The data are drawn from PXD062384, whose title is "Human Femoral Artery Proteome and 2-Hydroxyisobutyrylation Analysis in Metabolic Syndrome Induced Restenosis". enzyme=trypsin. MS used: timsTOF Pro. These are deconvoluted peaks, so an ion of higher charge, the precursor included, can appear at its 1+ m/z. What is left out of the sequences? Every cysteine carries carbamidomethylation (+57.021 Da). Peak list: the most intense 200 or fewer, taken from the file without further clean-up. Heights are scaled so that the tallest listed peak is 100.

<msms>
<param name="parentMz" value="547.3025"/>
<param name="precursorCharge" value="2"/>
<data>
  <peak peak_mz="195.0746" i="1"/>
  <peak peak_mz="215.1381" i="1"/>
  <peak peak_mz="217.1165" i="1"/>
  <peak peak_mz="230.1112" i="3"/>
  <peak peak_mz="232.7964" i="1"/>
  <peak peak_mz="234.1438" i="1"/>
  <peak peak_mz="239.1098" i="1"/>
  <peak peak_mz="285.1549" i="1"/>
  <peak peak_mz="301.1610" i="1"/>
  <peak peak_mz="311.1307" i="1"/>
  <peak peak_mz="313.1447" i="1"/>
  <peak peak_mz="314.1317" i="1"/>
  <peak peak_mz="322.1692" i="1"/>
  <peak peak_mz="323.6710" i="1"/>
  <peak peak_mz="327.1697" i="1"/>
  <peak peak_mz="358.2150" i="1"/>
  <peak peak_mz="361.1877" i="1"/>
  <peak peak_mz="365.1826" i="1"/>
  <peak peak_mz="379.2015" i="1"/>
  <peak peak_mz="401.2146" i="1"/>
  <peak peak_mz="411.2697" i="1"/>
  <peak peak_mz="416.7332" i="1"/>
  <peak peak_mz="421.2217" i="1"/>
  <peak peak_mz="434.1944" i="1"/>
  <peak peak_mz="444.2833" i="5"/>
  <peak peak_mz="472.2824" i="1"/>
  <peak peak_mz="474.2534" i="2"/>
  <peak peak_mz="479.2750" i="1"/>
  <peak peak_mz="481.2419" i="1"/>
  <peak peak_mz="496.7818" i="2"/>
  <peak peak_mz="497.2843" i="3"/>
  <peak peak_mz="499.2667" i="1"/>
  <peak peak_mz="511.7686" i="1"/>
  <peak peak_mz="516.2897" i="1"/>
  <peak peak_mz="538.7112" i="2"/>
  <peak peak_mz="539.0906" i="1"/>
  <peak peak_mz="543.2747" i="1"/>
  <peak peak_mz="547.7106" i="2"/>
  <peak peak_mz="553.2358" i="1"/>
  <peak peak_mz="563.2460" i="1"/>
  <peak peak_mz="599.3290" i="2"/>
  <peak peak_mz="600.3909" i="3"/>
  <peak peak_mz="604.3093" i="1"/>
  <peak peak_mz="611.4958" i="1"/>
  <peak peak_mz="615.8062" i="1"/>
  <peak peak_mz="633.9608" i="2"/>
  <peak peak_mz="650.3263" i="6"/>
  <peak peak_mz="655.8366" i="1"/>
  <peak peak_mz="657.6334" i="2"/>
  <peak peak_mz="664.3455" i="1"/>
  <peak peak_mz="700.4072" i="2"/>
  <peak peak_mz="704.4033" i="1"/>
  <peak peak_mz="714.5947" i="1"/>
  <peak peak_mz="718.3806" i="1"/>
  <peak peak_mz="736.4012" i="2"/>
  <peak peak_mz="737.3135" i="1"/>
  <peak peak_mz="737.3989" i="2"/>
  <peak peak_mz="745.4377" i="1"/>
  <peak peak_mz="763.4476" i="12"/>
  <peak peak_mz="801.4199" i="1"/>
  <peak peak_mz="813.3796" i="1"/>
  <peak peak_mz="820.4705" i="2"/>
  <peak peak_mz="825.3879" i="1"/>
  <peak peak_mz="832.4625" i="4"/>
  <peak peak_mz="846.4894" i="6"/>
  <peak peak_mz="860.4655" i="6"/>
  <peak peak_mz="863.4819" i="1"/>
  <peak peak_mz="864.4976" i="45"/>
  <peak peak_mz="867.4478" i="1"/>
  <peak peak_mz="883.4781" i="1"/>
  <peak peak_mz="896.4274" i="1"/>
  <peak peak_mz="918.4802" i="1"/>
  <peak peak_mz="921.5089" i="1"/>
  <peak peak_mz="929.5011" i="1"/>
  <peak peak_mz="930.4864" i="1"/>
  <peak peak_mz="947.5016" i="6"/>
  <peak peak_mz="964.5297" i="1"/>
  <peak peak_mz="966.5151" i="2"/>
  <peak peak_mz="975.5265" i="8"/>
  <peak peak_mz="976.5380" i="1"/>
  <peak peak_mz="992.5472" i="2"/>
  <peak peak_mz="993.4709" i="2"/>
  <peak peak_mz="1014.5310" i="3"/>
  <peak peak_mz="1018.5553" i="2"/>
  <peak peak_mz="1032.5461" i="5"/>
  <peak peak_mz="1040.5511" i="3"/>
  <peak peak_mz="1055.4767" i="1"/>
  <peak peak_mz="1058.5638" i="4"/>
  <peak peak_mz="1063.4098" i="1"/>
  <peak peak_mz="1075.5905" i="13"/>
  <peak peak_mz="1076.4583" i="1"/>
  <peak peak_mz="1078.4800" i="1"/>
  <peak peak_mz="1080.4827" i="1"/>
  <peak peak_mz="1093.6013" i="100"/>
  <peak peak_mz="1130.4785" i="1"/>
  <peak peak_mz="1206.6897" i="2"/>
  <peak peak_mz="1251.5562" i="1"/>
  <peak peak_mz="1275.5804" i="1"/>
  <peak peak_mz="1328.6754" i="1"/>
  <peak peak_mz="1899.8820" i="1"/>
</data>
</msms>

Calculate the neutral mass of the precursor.
It comes to 1092.590 Da, via (m/z − 1.00728) × 2.

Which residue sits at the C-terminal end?
K = lysine.

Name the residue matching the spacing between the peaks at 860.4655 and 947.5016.
Gap: 87.0361 | Match: serine (S) | Residue mass: 87.0320

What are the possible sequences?
TQTYRPLSK - near certain, 99%

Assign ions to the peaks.
y2 234.14
y4 444.28
y5 600.39
y6 763.45
y7 864.50
y8 992.55
y8^2+ 496.78
b2 230.11
b5 650.33
b7 860.47
b8 947.50
b8^2+ 474.25
y2-NH3 217.12
y6-H2O 745.44
y7-H2O 846.49
y8-NH3 975.53
b3-NH3 314.13
prec 1093.60
internal TYR 421.22
y8-NH3 iso1 976.54